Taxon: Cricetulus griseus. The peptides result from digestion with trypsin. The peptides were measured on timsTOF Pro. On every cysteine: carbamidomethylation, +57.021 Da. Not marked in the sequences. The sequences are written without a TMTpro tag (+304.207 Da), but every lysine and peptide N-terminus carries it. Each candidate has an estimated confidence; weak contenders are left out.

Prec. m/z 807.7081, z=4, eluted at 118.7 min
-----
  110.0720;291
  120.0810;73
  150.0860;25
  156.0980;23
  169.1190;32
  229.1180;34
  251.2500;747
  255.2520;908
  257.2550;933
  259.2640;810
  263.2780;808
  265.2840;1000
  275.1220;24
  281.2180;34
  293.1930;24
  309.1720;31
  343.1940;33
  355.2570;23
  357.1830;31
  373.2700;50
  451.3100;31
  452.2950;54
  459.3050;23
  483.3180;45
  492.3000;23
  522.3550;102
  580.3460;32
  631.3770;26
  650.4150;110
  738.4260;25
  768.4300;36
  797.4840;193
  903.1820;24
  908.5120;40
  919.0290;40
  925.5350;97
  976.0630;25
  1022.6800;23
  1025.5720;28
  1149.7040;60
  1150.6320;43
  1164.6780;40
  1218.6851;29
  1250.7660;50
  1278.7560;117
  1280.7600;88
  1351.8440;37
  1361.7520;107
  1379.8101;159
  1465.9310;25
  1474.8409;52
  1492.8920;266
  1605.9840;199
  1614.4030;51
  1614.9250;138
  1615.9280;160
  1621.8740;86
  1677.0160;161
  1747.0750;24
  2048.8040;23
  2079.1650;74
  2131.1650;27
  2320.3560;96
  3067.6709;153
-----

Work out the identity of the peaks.
522.36: y2
650.42: y3
797.48: y4
925.54: y5
483.32: b3 2+
1278.76: b6
1379.81: b7
1492.89: b8
1605.98: b9
1677.02: b10
919.03: b11 2+
2079.17: b13
768.43: b15 3+
908.51: y5-NH3
631.38: b6-NH3 2+
738.43: b8-NH3 2+
1250.77: a6
1614.40: precursor 2+
343.19: QTI internal
110.07: immonium H
120.08: immonium F

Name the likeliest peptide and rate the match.
KIDGQQTIIACIESHQFQAK
Confidence: confident